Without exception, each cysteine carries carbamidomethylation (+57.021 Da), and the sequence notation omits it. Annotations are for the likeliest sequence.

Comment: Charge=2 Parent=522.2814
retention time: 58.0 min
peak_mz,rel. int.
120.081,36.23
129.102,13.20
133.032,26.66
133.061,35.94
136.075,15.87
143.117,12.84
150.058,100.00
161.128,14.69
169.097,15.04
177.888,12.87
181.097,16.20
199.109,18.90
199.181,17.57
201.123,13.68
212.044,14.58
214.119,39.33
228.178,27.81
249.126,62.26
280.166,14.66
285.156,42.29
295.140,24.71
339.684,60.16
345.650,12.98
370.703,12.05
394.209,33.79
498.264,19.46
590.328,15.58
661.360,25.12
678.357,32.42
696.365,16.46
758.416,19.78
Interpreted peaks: 150.058 -> y(1); 214.119 -> b(2); 249.126 -> y(2); 285.156 -> b(3); 498.264 -> b(5); 678.357 -> b(7)-18; 696.365 -> b(7)
Peptide candidates:
- VNAVNPTVVM, probability 0.99
Calculated mass: 1042.5481 Da
Termini: one end was not made by the enzyme
Order not fixed by the main ion series: V1-N2, V4-N5, P6-T7

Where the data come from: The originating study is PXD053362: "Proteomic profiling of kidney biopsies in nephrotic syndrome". Material from Homo sapiens was analysed. Sample conditions: material: laser-microdissected kidney biopsy tissue (FFPE); clinical group: idiopathic nephrotic syndrome. The digesting enzyme was trypsin. Tandem mass spectra were obtained on Orbitrap Exploris 480 by means of HCD fragmentation.